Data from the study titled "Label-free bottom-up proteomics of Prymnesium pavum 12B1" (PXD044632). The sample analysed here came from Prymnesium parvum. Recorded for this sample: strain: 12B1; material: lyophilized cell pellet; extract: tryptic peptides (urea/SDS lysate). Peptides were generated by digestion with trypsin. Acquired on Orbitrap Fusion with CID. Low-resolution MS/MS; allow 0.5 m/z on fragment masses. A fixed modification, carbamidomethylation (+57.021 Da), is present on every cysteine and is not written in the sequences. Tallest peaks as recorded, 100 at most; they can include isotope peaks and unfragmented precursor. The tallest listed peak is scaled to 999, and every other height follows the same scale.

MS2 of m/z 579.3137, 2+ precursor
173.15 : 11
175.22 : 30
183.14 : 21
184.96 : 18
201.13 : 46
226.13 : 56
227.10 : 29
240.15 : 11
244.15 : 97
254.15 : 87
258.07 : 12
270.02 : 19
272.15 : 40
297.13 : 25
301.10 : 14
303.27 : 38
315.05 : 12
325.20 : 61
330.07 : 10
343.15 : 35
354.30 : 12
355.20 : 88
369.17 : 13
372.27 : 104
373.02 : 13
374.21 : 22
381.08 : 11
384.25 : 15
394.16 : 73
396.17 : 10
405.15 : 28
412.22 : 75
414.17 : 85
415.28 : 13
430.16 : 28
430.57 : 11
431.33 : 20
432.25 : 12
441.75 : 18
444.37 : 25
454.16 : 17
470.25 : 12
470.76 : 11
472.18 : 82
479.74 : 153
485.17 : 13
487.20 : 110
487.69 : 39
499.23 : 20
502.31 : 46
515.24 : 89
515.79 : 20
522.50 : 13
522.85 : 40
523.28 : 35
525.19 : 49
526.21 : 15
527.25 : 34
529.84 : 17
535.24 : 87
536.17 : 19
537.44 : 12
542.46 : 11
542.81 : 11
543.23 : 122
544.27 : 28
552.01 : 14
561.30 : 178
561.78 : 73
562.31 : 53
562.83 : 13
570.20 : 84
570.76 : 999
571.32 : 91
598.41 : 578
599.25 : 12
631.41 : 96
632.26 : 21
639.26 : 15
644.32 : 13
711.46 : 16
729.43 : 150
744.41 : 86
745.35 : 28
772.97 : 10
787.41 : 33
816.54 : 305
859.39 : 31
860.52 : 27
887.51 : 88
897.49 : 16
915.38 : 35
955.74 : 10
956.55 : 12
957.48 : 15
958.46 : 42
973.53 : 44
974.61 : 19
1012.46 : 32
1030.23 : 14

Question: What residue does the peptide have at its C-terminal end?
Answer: It is arginine (R).

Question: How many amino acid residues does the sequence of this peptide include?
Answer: Residue count: 10.

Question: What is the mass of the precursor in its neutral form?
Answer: 1156.613 Da, i.e. (m/z − 1.00728) × 2.

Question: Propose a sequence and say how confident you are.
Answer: IANDIEAQKR, 99%

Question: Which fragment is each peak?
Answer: 175.22: y1; 303.27: y2; 414.17: b4; 415.28: b4+i; 487.20: y8(2+); 499.23: a5; 502.31: y4; 522.85: y9(2+); 527.25: b5; 570.76: parent-H2O(2+); 631.41: y5; 632.26: y5+i; 744.41: y6; 745.35: y6+i; 859.39: y7; 973.53: y8; 974.61: y8+i